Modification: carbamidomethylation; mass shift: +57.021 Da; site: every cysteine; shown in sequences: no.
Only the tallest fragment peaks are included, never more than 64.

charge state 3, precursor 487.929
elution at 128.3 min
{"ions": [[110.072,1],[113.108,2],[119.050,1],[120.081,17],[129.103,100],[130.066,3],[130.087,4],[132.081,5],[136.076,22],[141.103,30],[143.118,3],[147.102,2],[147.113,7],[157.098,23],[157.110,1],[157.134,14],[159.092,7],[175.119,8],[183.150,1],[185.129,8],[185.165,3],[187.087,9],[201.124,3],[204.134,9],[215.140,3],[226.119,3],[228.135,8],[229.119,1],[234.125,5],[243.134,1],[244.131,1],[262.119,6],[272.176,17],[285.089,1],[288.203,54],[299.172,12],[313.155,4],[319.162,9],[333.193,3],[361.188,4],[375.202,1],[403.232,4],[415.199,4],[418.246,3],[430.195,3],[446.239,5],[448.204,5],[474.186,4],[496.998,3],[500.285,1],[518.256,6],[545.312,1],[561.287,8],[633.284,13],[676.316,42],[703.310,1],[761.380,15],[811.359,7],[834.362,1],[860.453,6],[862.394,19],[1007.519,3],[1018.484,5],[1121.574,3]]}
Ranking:
1. GVAINFVKN[Deamidated]DDIR	0.99
Share of listed intensity explained: 57%
Peak identities: y1 175.119 | y2 288.203 | y3 403.232 | y4 518.256 | y5 633.284 | y6 761.380 | y7 860.453 | y8 1007.519 | y9^2 561.287 | b2 157.098 | b3 228.135 | y1-H2O 157.110 | a2 129.103 | int AI-CO 157.134 | int AI 185.129 | int DI-CO 201.124 | int DI 229.119 | int NF-CO 234.125 | int KN[Deamidated] 244.131 | int NF 262.119 | int AIN 299.172 | int NFV 361.188 | int INF 375.202 | int AINF 446.239 | int KN[Deamidated]DD 474.186 | immonium F 120.081

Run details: The sample was obtained from Homo sapiens. Sample conditions: strain: HEK293T; material: cells; method: Q Exactive, data-dependent MS/MS. The digesting enzyme was trypsin. The data were collected using HCD fragmentation.